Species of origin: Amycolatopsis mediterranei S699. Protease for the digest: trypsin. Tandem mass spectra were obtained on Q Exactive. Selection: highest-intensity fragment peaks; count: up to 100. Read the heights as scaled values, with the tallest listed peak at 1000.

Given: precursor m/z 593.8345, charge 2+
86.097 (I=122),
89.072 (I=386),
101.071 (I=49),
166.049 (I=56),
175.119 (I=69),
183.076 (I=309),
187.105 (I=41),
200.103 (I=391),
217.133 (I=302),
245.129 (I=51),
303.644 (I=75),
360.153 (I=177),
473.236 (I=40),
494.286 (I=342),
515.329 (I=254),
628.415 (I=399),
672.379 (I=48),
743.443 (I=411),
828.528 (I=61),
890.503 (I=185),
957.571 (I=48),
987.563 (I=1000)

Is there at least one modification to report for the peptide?
Negative.

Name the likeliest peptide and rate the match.
AQPFDLGGLLR
Chance of being right: 0.99
Also possible: nothing close

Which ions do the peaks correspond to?
86.097 Imm-L/I; 101.071 Imm-Q; 175.119 y1; 183.076 b2-NH3; 200.103 b2; 217.133 internal PF-CO; 245.129 internal PF; 360.153 internal PFD; 494.286 y9 2+; 515.329 y5; 628.415 y6; 743.443 y7; 890.503 y8; 987.563 y9

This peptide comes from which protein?
Hydrolase (RAM_29000, A0A9R0P0X1), residues 123 to 133.

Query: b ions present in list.
b2.